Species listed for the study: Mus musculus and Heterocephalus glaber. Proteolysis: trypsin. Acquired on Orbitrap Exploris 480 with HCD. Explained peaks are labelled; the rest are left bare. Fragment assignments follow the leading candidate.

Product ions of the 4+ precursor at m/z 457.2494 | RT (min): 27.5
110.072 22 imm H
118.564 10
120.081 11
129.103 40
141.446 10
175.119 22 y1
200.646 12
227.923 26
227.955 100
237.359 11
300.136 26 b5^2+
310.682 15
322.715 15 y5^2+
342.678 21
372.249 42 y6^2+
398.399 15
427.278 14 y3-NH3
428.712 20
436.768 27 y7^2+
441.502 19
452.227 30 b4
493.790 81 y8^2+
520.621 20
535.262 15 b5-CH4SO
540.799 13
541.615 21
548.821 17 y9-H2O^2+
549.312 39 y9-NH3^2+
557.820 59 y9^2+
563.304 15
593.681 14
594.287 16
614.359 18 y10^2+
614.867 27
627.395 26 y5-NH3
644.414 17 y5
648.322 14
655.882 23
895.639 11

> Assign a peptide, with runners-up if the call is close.
GKEHM[+15.9949]IQNEVSILRR
P(correct): 0.99
Also possible: -

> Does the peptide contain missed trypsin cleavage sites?
Missed cleavages: 2; C-terminal to K2 and R14.

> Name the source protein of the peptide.
Serine/threonine-protein kinase DCLK1 (Dclk1, Q9JLM8, Mus musculus), residues 444 to 458; it is shared, with other genes numbering 2.